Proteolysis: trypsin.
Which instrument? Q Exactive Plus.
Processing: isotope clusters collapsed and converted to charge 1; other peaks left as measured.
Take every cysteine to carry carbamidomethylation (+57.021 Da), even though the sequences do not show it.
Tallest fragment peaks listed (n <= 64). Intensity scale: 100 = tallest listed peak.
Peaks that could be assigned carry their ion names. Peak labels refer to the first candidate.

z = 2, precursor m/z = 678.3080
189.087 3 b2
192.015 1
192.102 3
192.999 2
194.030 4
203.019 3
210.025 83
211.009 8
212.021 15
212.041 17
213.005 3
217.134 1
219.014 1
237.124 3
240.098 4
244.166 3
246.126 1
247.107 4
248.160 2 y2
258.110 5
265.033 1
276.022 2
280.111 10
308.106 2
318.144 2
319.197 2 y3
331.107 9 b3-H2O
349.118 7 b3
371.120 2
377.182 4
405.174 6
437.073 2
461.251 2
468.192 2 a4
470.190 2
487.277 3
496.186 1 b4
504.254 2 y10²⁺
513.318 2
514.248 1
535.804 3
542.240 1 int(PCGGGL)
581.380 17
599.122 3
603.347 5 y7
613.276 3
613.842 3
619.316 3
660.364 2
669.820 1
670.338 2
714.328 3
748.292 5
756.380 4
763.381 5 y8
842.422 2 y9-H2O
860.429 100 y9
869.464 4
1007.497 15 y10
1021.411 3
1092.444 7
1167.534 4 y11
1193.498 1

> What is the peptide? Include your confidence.
TSCFPCGGGLATK (0.99)

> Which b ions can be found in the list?
b2, b3 and b4.

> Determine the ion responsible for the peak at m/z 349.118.
Ion b3 is the peak at m/z 349.118: the first 3 residues (TSC), charge 1+.

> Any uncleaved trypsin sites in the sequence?
No missed cleavages.